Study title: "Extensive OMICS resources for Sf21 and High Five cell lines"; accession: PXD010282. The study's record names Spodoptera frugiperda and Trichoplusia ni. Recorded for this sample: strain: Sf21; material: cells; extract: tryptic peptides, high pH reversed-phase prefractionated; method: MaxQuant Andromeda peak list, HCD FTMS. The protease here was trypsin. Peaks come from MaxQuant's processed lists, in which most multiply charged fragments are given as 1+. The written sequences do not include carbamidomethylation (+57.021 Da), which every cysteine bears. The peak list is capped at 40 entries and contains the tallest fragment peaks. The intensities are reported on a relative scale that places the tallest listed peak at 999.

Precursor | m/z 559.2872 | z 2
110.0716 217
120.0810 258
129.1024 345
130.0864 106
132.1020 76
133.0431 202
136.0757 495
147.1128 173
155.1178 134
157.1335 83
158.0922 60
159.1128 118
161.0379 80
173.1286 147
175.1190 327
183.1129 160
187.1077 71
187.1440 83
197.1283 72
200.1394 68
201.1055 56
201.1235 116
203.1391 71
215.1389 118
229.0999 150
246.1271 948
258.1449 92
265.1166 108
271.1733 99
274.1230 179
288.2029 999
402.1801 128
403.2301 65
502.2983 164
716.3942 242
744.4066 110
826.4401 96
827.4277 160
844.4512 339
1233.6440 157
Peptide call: CLQVDVDLR
How sure: confident, 99%
Explained intensity: 52%
Backbone bonds with an ion: 6 of 8
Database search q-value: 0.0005
Precursor neutral mass: 1116.560 Da
Order not shown by the fragments: C1-L2, V4-D5
Fragment matches: y1 (175.1190), y2 (288.2029), y3 (403.2301), y4 (502.2983), y6 (716.3942), y7 (844.4512), b2 (274.1230), b3 (402.1801), y1-NH3 (158.0922), y2-NH3 (271.1733), y7-H2O (826.4401), y7-NH3 (827.4277), a1 (133.0431), a2 (246.1271)